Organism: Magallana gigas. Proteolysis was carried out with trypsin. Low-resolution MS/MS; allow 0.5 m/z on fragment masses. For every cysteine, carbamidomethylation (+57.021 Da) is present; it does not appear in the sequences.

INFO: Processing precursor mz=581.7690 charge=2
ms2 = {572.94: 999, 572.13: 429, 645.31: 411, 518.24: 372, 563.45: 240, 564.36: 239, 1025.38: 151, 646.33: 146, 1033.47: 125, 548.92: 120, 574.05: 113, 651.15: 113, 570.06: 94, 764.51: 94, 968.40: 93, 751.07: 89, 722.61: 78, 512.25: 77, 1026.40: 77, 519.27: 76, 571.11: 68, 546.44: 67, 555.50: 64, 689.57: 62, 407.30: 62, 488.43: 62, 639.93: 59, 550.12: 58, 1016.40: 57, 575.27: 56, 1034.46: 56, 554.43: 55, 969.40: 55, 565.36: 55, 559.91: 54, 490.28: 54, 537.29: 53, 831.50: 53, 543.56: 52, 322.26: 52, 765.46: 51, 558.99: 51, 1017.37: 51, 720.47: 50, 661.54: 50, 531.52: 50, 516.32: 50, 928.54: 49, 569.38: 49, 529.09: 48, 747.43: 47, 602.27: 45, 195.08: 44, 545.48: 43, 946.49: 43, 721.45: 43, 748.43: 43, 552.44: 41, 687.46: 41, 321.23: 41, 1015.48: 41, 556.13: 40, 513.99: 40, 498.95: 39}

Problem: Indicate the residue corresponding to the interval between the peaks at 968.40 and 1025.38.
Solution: The spacing of 56.98 matches glycine (G), whose residue mass is 57.02.

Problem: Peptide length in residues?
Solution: Residues: 10.

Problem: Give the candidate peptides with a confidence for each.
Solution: HGGFLTCQDK
Estimated confidence: high

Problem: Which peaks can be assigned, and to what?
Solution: precursor-H2O++ at 572.94, y9 at 1025.38, y5 at 651.15, y6 at 764.51, y8 at 968.40, b5 at 512.25, y9 M+1 at 1026.40, b9 at 1016.40, y8 M+1 at 969.40, y6 M+1 at 765.46, b2 at 195.08